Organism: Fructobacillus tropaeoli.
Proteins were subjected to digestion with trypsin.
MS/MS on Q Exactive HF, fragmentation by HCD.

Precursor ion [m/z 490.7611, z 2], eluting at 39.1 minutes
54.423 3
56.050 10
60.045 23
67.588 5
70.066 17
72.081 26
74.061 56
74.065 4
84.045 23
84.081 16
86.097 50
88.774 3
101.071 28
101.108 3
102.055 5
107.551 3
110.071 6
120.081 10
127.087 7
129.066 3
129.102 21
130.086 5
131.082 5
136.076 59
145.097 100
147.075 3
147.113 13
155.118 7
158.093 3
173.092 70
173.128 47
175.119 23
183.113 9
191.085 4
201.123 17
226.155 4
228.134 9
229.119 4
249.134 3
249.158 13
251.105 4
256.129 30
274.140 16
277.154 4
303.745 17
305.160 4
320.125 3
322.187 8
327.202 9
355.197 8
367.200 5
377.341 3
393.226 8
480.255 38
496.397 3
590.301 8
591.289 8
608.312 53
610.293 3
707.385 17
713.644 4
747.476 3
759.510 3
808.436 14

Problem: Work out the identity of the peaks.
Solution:
175.119  y1+
322.187  y2+
393.226  y3+
480.255  y4+
608.312  y5+
707.385  y6+
808.436  y7+
173.092  b2+
274.140  b3+
158.093  y1-NH3+
305.160  y2-NH3+
590.301  y5-H2O+
591.289  y5-NH3+
256.129  b3-H2O+
355.197  b4-H2O+
74.061  a1+
145.097  a2+
173.128  int(TV-CO)
183.113  int(TV-H2O)
201.123  int(TV)
228.134  int(VQ)
60.045  S immonium
72.081  V immonium
84.045  Q-NH3 immonium
101.071  Q immonium
120.081  F immonium

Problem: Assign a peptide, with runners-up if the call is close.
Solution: TATVQSAFR, 99%

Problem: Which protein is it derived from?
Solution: Phosphoenolpyruvate carboxylase (ppcA, A0ABM9MYX5), residues 278 to 286.

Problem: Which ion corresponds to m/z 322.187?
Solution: Identity of m/z 322.187: y2+ - the last 2 residues (FR), charge 1+.